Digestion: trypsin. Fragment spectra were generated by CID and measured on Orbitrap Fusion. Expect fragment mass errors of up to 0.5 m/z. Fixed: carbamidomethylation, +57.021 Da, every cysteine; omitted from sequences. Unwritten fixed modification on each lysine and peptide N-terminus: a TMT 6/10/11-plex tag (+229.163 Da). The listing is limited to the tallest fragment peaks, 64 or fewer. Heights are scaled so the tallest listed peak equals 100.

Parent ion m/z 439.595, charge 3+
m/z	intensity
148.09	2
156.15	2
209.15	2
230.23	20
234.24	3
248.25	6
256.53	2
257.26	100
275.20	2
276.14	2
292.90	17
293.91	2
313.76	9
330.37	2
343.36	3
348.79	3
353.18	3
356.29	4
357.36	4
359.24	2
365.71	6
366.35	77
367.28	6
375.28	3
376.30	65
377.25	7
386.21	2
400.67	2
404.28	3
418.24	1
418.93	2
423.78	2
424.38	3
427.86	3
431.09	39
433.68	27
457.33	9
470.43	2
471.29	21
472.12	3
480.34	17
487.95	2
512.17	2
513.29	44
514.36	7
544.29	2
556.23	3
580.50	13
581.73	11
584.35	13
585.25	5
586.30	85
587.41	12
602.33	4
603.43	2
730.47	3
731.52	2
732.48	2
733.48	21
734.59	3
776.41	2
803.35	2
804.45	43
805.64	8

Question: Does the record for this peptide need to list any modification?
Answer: The answer is no.

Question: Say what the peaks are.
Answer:
m/z 376.30: y1 +K
m/z 513.29: y2 +H
m/z 257.26: y2^2
m/z 584.35: y3 +A
m/z 292.90: y3^2
m/z 366.35: y4^2 +F
m/z 423.78: y5^2 +D
m/z 487.95: y6^2 +Q
m/z 343.36: b1 +L
m/z 586.30: b3 +QD
m/z 733.48: b4 +F
m/z 804.45: b5 +A
m/z 471.29: b2 or b6^2
m/z 433.68: precursor-H2O^3
m/z 377.25: y1+i
m/z 514.36: y2+i
m/z 585.25: y3+i
m/z 587.41: b3+i
m/z 734.59: b4+i
m/z 805.64: b5+i

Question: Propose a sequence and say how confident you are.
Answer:
- LQDFAHK: 0.99

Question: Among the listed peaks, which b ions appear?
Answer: b1, b3, b4 and b5.

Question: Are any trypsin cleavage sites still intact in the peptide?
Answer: No.